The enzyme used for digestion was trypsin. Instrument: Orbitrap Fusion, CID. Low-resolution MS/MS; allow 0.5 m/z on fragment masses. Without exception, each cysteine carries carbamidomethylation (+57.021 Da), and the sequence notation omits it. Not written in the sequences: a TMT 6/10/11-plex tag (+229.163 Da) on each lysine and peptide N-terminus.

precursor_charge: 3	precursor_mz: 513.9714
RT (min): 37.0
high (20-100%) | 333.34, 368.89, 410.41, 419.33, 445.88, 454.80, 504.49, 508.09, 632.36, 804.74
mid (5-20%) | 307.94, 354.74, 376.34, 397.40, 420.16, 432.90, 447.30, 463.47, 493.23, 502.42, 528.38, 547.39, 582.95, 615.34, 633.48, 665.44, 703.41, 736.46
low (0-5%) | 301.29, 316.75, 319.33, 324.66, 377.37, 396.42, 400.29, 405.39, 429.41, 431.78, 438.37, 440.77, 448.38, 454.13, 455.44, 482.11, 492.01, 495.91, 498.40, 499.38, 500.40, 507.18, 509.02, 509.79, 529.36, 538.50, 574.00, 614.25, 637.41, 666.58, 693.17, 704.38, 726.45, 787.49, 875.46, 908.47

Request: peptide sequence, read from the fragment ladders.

For the precursor at m/z 513.9714 in charge state 3+, the neutral mass is 1538.892 Da.

y ladder as read from the C-terminus, with water plus a proton (19.018) as the base:
y1 376.34: +357.32 = K(+229.16)
y2 447.30: +70.96 = A
y3 504.49: +57.19 = G
y4 632.36: +127.87 = Q
y5 703.41: +71.05 = A
y6 804.74: +101.33 = T
y7 875.46: +70.72 = A
Final y -> MH+: 664.44 = a gap, not read here

b-ion ladder, read starting at the N-terminus, from a single proton (1.007):
b1 301.29: +300.28 = A with the terminal +229.16
b2 400.29: +99.00 = V
b3 528.38: +128.09 = Q
b4 665.44: +137.06 = H
b5 736.46: +71.02 = A

AVQHATAQGAK matches; calculated mass 1538.893 Da.

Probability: 99%
Labelled peaks:
m/z 301.29: b(1)
m/z 333.34: b(4)²⁺
m/z 368.89: b(5)²⁺
m/z 376.34: y(1)
m/z 377.37: y(1) iso1
m/z 400.29: b(2)
m/z 410.41: b(6)-H2O²⁺
m/z 419.33: b(6)²⁺
m/z 438.37: y(7)²⁺
m/z 445.88: b(7)-H2O²⁺
m/z 447.30: y(2)
m/z 448.38: y(2) iso1
m/z 454.80: b(7)²⁺
m/z 500.40: a(3)
m/z 504.49: y(3)
m/z 508.09: p-H2O³⁺
m/z 528.38: b(3)
m/z 529.36: b(3) iso1
m/z 547.39: b(9)²⁺
m/z 582.95: b(10)²⁺
m/z 632.36: y(4)
m/z 633.48: y(4) iso1
m/z 665.44: b(4)
m/z 666.58: b(4) iso1
m/z 703.41: y(5)
m/z 704.38: y(5) iso1
m/z 736.46: b(5)
m/z 804.74: y(6)
m/z 875.46: y(7)